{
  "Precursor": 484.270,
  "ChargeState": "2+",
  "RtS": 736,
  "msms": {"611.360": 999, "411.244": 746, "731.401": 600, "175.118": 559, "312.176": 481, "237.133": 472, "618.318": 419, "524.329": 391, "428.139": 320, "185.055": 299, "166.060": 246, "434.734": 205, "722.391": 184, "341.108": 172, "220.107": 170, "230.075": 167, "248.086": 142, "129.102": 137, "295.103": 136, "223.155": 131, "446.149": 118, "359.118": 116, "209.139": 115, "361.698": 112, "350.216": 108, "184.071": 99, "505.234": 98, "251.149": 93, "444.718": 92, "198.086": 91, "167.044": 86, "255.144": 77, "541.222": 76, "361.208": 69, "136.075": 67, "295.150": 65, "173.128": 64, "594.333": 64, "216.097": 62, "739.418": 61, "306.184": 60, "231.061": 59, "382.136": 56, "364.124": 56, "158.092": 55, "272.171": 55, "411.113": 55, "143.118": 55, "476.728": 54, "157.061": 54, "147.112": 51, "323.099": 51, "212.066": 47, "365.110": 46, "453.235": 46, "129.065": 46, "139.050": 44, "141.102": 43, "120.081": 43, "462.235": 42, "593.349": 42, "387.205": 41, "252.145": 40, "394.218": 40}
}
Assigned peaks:
* 175.12 = y1
* 505.23 = y4
* 618.32 = y5
* 731.40 = y6
* 434.73 = y7^2+
* 237.13 = b2
* 350.22 = b3
* 158.09 = y1-17
* 209.14 = a2
Candidate: VHILTD(cam)GR
Conf.: 70%
Neutral mass: 966.525 Da

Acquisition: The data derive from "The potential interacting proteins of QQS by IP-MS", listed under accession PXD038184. The material is from Arabidopsis thaliana. The proteins were cleaved with trypsin. Instrument: LTQ, HCD.